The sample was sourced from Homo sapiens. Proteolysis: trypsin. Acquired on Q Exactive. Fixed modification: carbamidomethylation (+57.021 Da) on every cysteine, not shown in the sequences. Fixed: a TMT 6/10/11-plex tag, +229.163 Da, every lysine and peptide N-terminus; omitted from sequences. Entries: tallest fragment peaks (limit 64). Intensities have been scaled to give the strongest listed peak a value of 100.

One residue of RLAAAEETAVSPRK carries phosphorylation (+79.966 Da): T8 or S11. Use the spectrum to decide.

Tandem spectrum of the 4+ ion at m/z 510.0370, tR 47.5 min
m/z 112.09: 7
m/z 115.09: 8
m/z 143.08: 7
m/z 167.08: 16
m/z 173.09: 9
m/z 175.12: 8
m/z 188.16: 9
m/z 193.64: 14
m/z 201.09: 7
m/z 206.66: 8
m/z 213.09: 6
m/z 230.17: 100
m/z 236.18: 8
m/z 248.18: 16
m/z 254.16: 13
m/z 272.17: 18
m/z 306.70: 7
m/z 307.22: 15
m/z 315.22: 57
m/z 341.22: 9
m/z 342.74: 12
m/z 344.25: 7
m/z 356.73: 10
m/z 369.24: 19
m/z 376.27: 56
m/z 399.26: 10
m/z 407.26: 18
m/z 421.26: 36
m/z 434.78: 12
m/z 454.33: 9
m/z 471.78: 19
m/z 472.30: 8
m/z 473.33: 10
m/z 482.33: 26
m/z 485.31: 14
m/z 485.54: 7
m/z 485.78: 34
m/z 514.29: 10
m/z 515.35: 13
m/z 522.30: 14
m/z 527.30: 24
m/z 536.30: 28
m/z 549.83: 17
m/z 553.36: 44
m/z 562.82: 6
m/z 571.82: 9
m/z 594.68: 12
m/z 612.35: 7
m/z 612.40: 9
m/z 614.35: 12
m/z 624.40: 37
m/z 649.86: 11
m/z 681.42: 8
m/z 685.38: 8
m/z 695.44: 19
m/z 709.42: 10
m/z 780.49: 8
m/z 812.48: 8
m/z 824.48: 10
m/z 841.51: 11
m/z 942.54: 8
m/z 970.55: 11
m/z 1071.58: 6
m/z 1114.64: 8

S11 bears the modification, and the peptide is RLAAAEETAVS(+79.97)PRK. Supporting ion data: b8++ at 536.30 and b9++ at 571.82. Fit: S11, not T8.

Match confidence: near certain, 99%
Assigned peaks: 230.17 [whole tag], 315.22 [y3++], 376.27 [y1], 553.36 [b3-NH3], 624.40 [b4-NH3], 421.26 [b6++], 485.78 [b7++], 536.30 [b8++], 482.33 [b2-NH3], 527.30 [b8-H2O++], 695.44 [b5-NH3], 549.83 [y8-H3PO4++], 193.64 [b1++], 485.31 [y7-H3PO4++], 515.35 [y2-NH3], 254.16 [internal PR], 434.78 [y6-H3PO4++], 614.35 [y9-H3PO4++], 841.51 [b6], 649.86 [y10-H3PO4++], 970.55 [b7], 824.48 [b6-NH3], 356.73 [b5++], 399.26 [y5-H3PO4++], 173.09 [internal TA], 612.40 [y3-NH3], 571.82 [b9++], 685.38 [y11-H3PO4++], 115.09 [internal AA-CO], 112.09 [imm(R-NH3)], 485.54 [p-H3PO4++++], 143.08 [internal AA], 306.70 [y3-NH3++], 201.09 [internal AE], 612.35 [b10-H2O++], 562.82 [b9-H2O++]